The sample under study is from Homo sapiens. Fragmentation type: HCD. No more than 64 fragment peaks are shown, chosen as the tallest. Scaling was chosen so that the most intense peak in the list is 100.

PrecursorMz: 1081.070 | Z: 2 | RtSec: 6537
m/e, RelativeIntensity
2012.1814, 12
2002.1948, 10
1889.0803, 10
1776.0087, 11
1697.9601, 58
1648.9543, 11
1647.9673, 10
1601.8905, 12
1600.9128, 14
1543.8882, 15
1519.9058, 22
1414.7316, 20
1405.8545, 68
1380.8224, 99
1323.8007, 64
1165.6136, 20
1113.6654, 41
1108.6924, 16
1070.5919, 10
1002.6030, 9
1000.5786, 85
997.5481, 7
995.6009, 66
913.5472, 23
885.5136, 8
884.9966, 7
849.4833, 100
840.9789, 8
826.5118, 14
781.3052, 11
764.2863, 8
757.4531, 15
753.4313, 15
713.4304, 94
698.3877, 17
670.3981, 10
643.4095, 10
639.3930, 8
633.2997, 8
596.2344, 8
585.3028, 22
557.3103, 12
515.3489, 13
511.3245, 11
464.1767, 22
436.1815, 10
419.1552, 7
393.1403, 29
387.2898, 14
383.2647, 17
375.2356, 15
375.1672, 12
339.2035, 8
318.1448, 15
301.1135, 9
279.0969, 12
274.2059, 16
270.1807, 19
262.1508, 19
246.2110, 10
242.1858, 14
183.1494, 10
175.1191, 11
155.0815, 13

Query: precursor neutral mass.
2160.125 Da, which is the difference m/z − 1.00728 multiplied by 2.

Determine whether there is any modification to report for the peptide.
No, none.

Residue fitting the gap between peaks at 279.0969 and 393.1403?
They sit 114.0434 apart, and that matches asparagine (N) (residue mass 114.0429).

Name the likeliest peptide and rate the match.
#1 YDNAPGYGPIISSLPQLLSR	confident

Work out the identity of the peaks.
155.0815 → internal PG
175.1191 → y1
262.1508 → y2
279.0969 → b2
301.1135 → internal DNA
318.1448 → internal PGY
339.2035 → internal LPQ
375.1672 → internal PGYG
375.2356 → y3
393.1403 → b3
436.1815 → a4
464.1767 → b4
585.3028 → internal PGYGPI
713.4304 → y6
764.2863 → b7-NH3
826.5118 → y7
849.4833 → y16++
884.9966 → y17++
913.5472 → y8
1000.5786 → y9
1113.6654 → y10
1323.8007 → y12
1380.8224 → y13
1543.8882 → y14
1600.9128 → y15
1697.9601 → y16

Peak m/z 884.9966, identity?
The peak at m/z 884.9966 is the ion y17++, which here means the last 17 residues (APGYGPIISSLPQLLSR), charge 2+.